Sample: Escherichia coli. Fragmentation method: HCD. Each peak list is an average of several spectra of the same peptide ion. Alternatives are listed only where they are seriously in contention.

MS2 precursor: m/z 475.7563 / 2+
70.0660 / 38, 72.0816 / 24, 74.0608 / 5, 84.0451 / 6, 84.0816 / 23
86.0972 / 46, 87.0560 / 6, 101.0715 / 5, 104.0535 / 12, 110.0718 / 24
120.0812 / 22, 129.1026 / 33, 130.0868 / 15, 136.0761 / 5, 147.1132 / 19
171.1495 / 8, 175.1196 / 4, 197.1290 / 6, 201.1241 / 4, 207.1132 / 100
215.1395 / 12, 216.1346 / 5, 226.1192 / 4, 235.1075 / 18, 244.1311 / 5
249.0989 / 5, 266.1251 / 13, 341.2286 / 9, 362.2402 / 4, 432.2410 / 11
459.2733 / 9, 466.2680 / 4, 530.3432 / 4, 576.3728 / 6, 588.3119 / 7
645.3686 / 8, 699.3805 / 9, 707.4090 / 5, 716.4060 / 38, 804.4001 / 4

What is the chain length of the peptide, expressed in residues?
It contains 8 residues.

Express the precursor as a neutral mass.
In daltons, 949.498, from (m/z − 1.00728) × 2.

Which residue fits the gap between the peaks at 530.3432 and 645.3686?
The gap amounts to 115.0254; the matching residue is aspartate (D) at residue mass 115.0269.

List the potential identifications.
  SFADRLNK (prob. 0.99)

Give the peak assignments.
147.1132  y1
530.3432  y4
645.3686  y5
716.4060  y6
432.2410  y7²⁺
235.1075  b2
804.4001  b7
129.1026  y1-H2O
130.0868  y1-NH3
244.1311  y2-NH3
699.3805  y6-NH3
207.1132  a2
84.0816  imm(K-NH3)
86.0972  imm(L/I)
87.0560  imm(N)
120.0812  imm(F)

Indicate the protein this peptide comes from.
Protein-glutamate methylesterase/protein-glutamine glutaminase (cheB, P07330), residues 198 to 205.